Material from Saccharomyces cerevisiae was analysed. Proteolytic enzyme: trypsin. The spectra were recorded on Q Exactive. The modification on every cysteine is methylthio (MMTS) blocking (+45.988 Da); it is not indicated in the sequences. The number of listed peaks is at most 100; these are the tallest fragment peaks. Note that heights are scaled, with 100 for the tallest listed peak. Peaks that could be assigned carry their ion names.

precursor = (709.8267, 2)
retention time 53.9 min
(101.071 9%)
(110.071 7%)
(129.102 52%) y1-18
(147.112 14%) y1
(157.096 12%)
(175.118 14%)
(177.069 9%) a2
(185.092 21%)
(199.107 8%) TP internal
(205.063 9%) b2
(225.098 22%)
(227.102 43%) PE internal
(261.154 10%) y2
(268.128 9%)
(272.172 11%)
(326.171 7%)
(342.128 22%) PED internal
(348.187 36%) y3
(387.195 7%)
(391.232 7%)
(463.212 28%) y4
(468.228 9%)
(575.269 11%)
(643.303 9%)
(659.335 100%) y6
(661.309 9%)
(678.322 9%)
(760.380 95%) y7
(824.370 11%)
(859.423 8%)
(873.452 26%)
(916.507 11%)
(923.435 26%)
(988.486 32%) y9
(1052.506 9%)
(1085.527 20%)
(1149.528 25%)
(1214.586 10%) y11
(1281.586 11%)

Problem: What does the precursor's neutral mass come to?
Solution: 1417.639 Da. Working: subtract the proton mass 1.00728 from the m/z, then multiply by 2.

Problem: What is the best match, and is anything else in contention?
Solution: M(+15.99)GPEDITPVN(+0.98)SNK
Probability correct: 0.98

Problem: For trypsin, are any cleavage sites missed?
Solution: No.

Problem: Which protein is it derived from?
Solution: Protein LDB19 (LDB19, Q12502), residues 613 to 625.

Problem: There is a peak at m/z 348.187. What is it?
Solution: m/z 348.187 represents y3, namely the last 3 residues (SNK), charge 1+.